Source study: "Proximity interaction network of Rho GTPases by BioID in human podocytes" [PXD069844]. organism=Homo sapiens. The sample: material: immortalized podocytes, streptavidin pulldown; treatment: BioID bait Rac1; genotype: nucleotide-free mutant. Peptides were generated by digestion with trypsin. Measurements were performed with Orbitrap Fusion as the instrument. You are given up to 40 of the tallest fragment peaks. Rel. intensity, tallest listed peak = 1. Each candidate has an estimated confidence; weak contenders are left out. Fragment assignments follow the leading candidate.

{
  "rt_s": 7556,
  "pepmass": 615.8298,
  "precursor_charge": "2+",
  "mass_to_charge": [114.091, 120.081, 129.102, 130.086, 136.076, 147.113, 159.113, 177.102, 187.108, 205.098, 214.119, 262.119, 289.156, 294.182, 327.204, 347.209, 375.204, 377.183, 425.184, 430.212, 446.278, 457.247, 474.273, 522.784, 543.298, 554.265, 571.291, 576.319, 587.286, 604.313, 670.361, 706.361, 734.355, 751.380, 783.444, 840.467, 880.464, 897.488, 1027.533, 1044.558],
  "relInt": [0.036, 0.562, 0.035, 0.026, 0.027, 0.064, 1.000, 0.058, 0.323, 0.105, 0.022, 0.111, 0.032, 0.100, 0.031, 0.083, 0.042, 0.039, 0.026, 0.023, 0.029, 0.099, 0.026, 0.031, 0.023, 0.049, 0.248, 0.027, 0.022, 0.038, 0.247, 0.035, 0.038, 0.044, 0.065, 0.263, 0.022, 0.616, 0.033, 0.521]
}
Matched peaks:
ion	m/z
y1	147.113
y2	294.182
y3	457.247
y4	571.291
y5	670.361
y6	783.444
y7	840.467
y8	897.488
y9	1044.558
y9^2	522.784
b2	187.108
y1-H2O	129.102
y1-NH3	130.086
y4-NH3	554.265
y8-NH3	880.464
y9-NH3	1027.533
b5-H2O	430.212
b6-H2O	543.298
a2	159.113
internal FG-CO	177.102
internal FG	205.098
internal VN	214.119
internal FGG	262.119
internal LVN	327.204
internal FGGL	375.204
internal VNY	377.183
internal NYF	425.184
imm F	120.081
imm Y	136.076
Leading candidate: SVFGGLVNYFK
Confidence in the match: very strong
Formula: C60H87N13O15 | Monoisotopic mass: 1229.6445 Da | Share of listed intensity explained: 92% | Backbone bonds with an ion: 9 of 10 | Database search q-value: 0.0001 | Protein match: Synaptosomal-associated protein 29 (SNAP29, O95721) | Organism: Homo sapiens | Precursor neutral mass: 1229.645 Da | Residues the ladder does not order: S1-V2